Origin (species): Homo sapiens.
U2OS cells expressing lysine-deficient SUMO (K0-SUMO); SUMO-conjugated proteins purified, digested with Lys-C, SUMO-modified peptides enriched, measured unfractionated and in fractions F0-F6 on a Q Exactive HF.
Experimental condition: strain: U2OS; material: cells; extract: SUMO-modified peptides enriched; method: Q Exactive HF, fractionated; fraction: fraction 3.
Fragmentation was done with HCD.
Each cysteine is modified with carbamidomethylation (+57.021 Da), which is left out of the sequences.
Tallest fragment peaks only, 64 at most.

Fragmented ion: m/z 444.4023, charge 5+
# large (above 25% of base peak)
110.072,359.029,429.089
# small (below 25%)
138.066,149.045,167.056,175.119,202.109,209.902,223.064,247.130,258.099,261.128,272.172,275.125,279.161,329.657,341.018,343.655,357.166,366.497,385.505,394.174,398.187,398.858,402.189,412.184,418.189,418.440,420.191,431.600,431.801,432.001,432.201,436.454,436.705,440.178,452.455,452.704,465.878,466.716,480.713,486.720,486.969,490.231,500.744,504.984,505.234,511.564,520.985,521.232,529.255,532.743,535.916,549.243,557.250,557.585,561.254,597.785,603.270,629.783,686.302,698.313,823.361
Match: HHHHHHHHHHRHSSSHH (confidence 0.90)
Chemical formula: C93H120N46O21; Calculated monoisotopic mass: 2216.9736 Da; Error: +0.7 ppm; Share of listed intensity explained: 33%; Backbone bonds with an ion: 7 of 16; Protein: Protein FAM76B (FAM76B, Q5HYJ3); Organism: Homo sapiens; Observed mass: 2216.975 Da
Ion assignments:
110.072  H immonium
138.066  b(2)++
247.130  a(2)
275.125  b(2)
343.655  b(5)++
366.497  b(8)+++
394.174  b(3)-H2O
412.184  b(3)
420.191  y(10)+++
465.878  y(11)+++
480.713  b(7)++
511.564  y(12)+++
549.243  b(4)
557.250  y(13)+++
557.585  y(13)+++ isotope
561.254  y(9)++
629.783  y(10)++
686.302  b(5)
698.313  y(11)++
823.361  b(6)